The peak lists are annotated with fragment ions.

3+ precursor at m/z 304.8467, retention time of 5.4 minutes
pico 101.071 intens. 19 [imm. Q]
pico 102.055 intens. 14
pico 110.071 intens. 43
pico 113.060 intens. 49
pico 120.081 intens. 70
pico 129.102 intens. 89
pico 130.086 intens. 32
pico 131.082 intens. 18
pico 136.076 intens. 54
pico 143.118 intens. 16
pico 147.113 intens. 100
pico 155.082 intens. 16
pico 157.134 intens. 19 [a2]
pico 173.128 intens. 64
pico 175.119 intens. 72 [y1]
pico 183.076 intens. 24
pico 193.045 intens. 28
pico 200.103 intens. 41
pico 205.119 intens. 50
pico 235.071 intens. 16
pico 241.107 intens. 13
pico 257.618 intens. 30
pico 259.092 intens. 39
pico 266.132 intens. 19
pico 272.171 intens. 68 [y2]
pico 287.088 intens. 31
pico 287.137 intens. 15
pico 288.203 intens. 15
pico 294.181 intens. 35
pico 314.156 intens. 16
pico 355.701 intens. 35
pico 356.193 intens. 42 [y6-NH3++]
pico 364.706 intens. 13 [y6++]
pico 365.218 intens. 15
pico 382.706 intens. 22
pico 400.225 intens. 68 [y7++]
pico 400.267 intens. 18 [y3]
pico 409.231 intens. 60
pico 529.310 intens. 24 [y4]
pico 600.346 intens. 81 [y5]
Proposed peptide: LAQAQ[Deamidated]KPR
ID confidence: 99%
Modifications: deamidation on Q5 | Chemical formula: C39H69N13O12 | Precursor mass error: -0.7 ppm | Share of listed intensity explained: 28% | Precursor neutral mass: 911.518 Da

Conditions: Digestion was done with trypsin. For these measurements the instrument was Orbitrap Exploris 480 and fragmentation was done by HCD.